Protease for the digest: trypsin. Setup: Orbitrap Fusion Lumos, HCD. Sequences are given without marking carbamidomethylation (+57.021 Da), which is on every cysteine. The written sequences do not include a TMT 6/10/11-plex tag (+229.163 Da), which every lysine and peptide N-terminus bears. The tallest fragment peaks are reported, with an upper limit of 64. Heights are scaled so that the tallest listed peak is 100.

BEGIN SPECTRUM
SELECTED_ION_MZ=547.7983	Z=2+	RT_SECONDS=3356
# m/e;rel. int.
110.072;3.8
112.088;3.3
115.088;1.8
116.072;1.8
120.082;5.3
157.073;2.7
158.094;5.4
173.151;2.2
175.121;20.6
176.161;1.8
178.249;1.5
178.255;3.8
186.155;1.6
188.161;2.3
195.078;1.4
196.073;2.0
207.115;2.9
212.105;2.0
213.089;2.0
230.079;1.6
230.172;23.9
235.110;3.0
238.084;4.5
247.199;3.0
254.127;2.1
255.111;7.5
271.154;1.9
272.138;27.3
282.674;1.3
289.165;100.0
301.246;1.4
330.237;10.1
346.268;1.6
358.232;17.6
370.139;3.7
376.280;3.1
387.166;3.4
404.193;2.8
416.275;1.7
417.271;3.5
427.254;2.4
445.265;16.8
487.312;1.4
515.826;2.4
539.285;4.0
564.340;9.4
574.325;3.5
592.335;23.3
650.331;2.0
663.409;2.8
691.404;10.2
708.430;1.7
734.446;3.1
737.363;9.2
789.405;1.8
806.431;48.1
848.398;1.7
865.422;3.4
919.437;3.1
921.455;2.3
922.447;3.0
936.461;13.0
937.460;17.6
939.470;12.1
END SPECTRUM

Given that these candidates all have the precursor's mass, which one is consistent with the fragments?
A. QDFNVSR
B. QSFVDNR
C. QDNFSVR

Option B, QSFVDNR.

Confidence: 0.99
Peak annotations:
112.09,imm. R-NH3
120.08,imm. F
158.09,y1-NH3+
175.12,y1+
207.12,internal SF-CO
230.08,internal DN
230.17,whole tag
235.11,internal SF
271.15,y2-H2O+
272.14,y2-NH3+
289.17,y2+
330.24,a1+
358.23,b1+
387.17,y3-NH3+
404.19,y3+
417.27,a2+
427.25,b2-H2O+
445.27,b2+
539.29,precursor-NH3++
564.34,a3+
574.33,b3-H2O+
592.34,b3+
650.33,y5+
663.41,a4+
691.40,b4+
737.36,y6+
789.41,b5-NH3+
806.43,b5+